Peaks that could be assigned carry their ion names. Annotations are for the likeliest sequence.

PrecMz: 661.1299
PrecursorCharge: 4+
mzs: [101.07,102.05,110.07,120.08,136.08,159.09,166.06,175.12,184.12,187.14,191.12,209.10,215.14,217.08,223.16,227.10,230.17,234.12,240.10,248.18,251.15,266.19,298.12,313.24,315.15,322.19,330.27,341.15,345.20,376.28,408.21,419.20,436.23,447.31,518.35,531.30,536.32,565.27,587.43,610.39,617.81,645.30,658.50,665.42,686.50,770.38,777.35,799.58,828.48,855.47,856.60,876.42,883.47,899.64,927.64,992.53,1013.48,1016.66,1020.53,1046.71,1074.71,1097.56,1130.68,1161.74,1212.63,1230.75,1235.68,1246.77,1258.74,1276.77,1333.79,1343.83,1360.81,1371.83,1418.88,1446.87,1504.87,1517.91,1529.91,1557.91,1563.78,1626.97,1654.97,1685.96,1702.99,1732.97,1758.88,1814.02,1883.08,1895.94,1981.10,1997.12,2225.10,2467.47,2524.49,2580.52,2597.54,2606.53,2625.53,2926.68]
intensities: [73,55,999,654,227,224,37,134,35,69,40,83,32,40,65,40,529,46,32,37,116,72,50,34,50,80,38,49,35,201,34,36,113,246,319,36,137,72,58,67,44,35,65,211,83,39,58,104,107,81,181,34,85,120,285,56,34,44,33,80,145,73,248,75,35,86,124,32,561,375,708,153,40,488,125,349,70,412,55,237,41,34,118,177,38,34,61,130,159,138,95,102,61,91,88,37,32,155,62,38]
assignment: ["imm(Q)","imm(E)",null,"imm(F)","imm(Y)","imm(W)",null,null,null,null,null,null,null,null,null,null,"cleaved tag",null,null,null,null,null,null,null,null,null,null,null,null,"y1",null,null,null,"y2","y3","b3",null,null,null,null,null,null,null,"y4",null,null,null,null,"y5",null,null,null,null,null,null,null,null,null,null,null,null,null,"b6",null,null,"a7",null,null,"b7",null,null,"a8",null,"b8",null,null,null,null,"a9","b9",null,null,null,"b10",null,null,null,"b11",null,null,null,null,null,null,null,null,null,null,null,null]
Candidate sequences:
#1 [TMT6plex]-TAEEIK[TMT6plex]QIWQQYFAAK[TMT6plex] (very strong, 99%)
Molecular formula: C115[13C]12H196N25[15N]3O32
Calculated monoisotopic mass: 2640.4884 Da
Mass error: +0.8 ppm
Bonds covered: 11 of 15
Protein match: ATP synthase mitochondrial F1 complex assembly factor 1 (ATPAF1, Q5TC12)
Organism: Homo sapiens
Neutral mass: 2640.490 Da
Stretches of unproven order: T1-E3, E4-K6

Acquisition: This one is from Homo sapiens. Conditions of this sample: material: esophageal biopsy; multiplexed: Barrett's esophagus, paired adjacent normal and non-Barrett's control biopsies. The proteins were cleaved with trypsin. Run on Q Exactive HF-X. Fragment peaks have been charge-reduced to 1+ wherever their charge could be determined.